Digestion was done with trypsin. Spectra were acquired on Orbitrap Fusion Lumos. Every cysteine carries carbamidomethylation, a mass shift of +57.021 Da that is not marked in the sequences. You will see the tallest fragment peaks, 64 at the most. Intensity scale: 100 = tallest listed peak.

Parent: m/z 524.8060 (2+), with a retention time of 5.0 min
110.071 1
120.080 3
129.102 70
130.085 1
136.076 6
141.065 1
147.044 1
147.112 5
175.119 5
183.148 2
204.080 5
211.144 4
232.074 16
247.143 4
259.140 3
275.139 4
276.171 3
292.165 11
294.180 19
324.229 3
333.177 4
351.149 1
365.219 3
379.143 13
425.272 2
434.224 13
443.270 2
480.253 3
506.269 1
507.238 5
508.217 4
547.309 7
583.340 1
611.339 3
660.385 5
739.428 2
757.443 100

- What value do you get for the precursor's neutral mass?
  The value is 1047.597 Da, the product of (m/z − 1.00728) and 2.

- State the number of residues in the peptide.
  It contains 9 residues.

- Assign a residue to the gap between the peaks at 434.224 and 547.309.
  The distance between the peaks is 113.085, which fits the residue mass of leucine or isoleucine (L/I), 113.084.

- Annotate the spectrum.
  147.112  y1 +K
333.177  y3 +GE
434.224  y4 +T
547.309  y5 +I
660.385  y6 +L
757.443  y7 +P
443.270  y8^2 +K
292.165  b2 +YK
129.102  y1-18
130.085  y1-17
739.428  y7-18
275.139  b2-17
183.148  internal PL-28
211.144  internal PL
324.229  internal PLI
425.272  internal PLIT
611.339  internal PLITGE
136.076  Y immonium

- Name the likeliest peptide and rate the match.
  YKPLITGEK (prob. 99%)

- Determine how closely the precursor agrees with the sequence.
  The m/z should be 524.8055 in theory, so the error is +1.0 ppm.

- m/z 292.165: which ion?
  That's b2 at m/z 292.165, in other words the first 2 residues (YK), charge 1+.